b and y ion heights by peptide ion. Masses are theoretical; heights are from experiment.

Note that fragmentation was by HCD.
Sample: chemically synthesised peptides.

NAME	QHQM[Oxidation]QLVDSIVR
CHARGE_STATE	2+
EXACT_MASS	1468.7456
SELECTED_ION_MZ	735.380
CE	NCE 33
175.119 [56] y1
266.125 [67] b2
274.187 [11] y2
387.271 [8] y3
474.303 [100] y4
541.219 [12] b4
589.330 [46] y5
648.324 [5] b11^2
671.351 [16] y11^2
688.399 [51] y6
801.483 [51] y7
929.541 [44] y8
1076.577 [38] y9
1204.635 [48] y10

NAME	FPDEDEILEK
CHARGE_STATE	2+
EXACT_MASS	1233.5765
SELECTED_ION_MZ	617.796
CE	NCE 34
147.113 [52] y1
245.128 [17] b2
276.155 [28] y2
360.155 [6] b3
389.239 [35] y3
489.198 [3] b4
502.324 [11] y4
544.261 [100] y9^2
604.225 [3] b5
631.366 [11] y5
733.268 [9] b6
746.393 [18] y6
846.352 [6] b7
875.436 [33] y7
990.463 [95] y8
1087.515 [38] y9

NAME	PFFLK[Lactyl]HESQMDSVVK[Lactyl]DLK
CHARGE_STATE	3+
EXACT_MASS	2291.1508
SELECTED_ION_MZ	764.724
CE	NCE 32
147.113 [64] y1
245.128 [97] b2
260.197 [100] y2
288.174 [2] y4^2
337.708 [5] y5^2
375.224 [42] y3
392.197 [35] b3
421.732 [13] b6^2
486.253 [30] b7^2
488.271 [2] y8^2
505.281 [15] b4
529.769 [10] b8^2
553.792 [1] y9^2
575.340 [67] y4
593.798 [29] b9^2
659.318 [2] b10^2
674.408 [52] y5
705.397 [26] b5
716.832 [14] b11^2
725.858 [2] y12^2
760.348 [13] b12^2
773.477 [31] y6
794.388 [25] y13^2
842.456 [12] b6
860.509 [40] y7
894.446 [27] y14^2
950.988 [11] y15^2
971.499 [17] b7
975.536 [53] y8
1024.522 [42] y16^2
1058.531 [15] b8
1073.530 [1] b17^2
1098.056 [10] y17^2
1106.576 [23] y9
1186.589 [8] b9
1321.667 [20] y11
1432.657 [1] b11
1450.709 [23] y12
1519.689 [3] b12
1587.768 [2] y13
1618.757 [1] b13
1717.825 [1] b14
1787.884 [2] y14

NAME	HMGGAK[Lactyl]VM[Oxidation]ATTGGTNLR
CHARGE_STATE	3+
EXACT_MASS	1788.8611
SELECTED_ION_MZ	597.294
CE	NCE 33
175.119 [26] y1
269.107 [36] b2
288.203 [4] y2
327.655 [41] b6^2
359.696 [5] y7^2
377.189 [20] b7^2
383.150 [4] b4
402.246 [3] y3
450.707 [27] b8^2
454.187 [15] b5
486.225 [5] b9^2
503.294 [3] y4
560.315 [18] y5
617.337 [93] y6
654.303 [76] b6
718.384 [100] y7
753.371 [67] b7
808.382 [9] b16^2
819.432 [57] y8
890.469 [51] y9
900.407 [14] b8
971.444 [5] b9
1037.504 [11] y10
1136.573 [3] y11